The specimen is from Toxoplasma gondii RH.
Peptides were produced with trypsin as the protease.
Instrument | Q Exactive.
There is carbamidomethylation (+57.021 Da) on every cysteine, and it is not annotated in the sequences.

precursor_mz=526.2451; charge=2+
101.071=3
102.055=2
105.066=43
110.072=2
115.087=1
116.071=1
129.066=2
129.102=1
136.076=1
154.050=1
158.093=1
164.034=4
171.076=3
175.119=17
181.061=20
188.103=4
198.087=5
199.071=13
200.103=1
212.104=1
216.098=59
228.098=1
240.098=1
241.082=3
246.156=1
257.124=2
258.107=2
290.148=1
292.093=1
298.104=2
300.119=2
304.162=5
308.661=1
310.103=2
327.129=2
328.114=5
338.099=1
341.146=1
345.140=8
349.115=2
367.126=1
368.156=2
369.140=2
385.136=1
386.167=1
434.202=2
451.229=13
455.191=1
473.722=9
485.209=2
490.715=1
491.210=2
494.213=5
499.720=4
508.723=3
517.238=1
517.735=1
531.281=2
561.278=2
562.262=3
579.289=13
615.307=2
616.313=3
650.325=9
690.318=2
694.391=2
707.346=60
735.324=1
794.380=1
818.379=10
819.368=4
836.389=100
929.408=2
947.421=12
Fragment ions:
ion	m/z
Imm-Q	101.071
Imm-E	102.055
GA internal	129.066
y1-NH3	158.093
y1	175.119
a2	188.103
b2-H2O	198.087
b2-NH3	199.071
AQ internal	200.103
b2	216.098
QE-H2O internal	240.098
GAQ internal	257.124
QE internal	258.107
y4^2	290.148
y2	304.162
b3-H2O	327.129
b3-NH3	328.114
b3	345.140
b4-NH3	385.136
QEGA internal	386.167
y3-NH3	434.202
y3	451.229
b5-H2O	455.191
y8-H2O^2	473.722
precursor-H2O^2	517.238
precursor-NH3^2	517.735
y4-H2O	561.278
y4-NH3	562.262
y4	579.289
y5	650.325
y6-NH3	690.318
y6	707.346
y7-H2O	818.379
y7-NH3	819.368
y7	836.389
y8-NH3	947.421
Best hit: SQEGAQFER, probability 0.99
Calculated mass: 1050.4730 Da; Precursor error: +2.5 ppm; Bond coverage: 7 of 8; Neutral mass: 1050.476 Da; Residues the ladder does not order: S1-Q2